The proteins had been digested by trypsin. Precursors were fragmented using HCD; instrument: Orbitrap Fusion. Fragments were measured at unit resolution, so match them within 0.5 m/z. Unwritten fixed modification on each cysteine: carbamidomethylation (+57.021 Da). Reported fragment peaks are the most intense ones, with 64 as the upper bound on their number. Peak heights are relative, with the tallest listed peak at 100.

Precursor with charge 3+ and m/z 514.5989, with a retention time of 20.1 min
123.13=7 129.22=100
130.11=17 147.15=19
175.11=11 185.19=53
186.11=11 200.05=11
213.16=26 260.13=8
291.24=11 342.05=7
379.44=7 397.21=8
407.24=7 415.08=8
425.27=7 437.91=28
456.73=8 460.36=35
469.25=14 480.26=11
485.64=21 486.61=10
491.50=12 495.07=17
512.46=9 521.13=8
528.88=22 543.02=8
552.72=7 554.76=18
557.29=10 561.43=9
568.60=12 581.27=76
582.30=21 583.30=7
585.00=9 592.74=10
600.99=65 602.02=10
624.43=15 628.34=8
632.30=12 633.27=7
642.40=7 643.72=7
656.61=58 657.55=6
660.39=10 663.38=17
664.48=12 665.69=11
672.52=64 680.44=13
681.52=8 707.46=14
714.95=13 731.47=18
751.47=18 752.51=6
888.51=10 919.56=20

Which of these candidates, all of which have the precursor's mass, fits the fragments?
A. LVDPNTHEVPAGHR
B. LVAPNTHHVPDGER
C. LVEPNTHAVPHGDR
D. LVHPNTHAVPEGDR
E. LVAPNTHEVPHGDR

C, peptide LVEPNTHAVPHGDR.

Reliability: high, 99%
Assigned peaks: [(175.11, "y1"), (185.19, "a2"), (213.16, "b2"), (342.05, "b3"), (456.73, "b13^3"), (581.27, "y5"), (582.30, "y5 isotope"), (600.99, "y11^2"), (663.38, "y6-NH3"), (680.44, "y6"), (714.95, "y13^2"), (751.47, "y7"), (752.51, "y7 isotope"), (888.51, "y8")]